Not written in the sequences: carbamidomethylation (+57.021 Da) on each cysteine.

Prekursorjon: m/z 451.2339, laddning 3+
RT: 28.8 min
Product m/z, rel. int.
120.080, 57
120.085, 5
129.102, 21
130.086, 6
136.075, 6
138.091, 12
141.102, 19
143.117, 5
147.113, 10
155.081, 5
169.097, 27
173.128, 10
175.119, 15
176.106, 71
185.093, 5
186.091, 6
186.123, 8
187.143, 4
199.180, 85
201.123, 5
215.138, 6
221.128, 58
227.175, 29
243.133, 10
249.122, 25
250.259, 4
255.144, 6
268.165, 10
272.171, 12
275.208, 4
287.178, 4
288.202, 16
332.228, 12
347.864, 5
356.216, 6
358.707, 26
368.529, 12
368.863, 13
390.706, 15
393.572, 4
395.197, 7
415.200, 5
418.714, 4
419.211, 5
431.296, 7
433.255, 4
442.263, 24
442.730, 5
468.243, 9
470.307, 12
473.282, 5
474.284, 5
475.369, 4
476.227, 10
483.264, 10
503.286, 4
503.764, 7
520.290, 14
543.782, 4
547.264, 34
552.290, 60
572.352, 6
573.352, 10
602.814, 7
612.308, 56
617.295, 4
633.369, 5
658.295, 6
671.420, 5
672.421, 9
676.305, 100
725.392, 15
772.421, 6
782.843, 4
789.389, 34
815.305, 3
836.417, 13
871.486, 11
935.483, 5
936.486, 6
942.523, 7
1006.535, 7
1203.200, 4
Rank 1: FTPAVM[+15.9949]EEVGKK, probability 99%
Molecular formula: C60H98N14O19S | Precursor error: -4.0 ppm | Bonds covered: 9 of 11 | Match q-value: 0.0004 | Organism: Nitrososphaera viennensis | Neutral mass: 1350.680 Da
Fragment annotation: 120.08 = imm. F | 129.10 = y1-H2O+ | 130.09 = y1-NH3+ | 147.11 = y1+ | 221.13 = a2+ | 249.12 = b2+ | 268.17 = PAV internal | 275.21 = y2+ | 332.23 = y3+ | 368.53 = y10+++ | 368.86 = y10+++ isotope | 415.20 = PAVM[+15.9949] internal | 418.71 = y7++ | 431.30 = y4+ | 468.24 = y8++ | 503.76 = y9++ | 520.29 = y10-CH4SO++ | 543.78 = y10-NH3++ | 552.29 = y10++ | 602.81 = y11++ | 772.42 = y7-CH4SO+ | 836.42 = y7+ | 871.49 = y8-CH4SO+ | 935.48 = y8+ | 942.52 = y9-CH4SO+

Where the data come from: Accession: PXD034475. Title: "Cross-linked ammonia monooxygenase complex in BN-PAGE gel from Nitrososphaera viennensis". Sample from Nitrososphaera viennensis EN76. The sample was digested using trypsin. Precursors were fragmented using HCD; instrument: Q Exactive HF.